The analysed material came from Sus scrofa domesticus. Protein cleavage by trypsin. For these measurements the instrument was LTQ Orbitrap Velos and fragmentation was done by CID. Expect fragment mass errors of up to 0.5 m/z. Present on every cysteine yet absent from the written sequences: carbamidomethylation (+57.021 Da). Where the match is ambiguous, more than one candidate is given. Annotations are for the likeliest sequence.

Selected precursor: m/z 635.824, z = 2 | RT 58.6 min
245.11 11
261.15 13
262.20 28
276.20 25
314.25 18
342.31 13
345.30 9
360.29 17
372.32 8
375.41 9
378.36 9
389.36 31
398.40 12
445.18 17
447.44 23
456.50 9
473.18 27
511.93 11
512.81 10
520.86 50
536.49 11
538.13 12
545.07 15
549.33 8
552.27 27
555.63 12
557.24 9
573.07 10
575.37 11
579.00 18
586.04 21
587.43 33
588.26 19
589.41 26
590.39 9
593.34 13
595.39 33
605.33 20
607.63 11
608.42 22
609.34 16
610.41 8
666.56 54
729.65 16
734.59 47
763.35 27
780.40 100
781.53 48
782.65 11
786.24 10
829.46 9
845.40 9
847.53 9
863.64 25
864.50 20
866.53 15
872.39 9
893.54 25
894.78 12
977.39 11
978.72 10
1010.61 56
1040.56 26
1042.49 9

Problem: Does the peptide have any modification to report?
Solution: Modifications to report: none.

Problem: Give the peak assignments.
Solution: {"276.20": "y2", "389.36": "y3", "552.27": "y4", "666.56": "y5", "780.40": "y6", "893.54": "y7", "447.44": "y7(2+)", "1040.56": "y8", "520.86": "y8(2+)", "605.33": "b5", "372.32": "y3-NH3", "473.18": "b4-H2O", "781.53": "y6+i"}

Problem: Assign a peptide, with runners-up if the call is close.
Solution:
1. ETFLNNYLTR - 99%

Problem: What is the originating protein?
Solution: Cilia- and flagella-associated protein 43 (CFAP43, A0A4X1TIZ5), residues 1242 to 1251 (not unique: other genes encoding it, 8).

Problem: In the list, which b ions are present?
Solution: b5.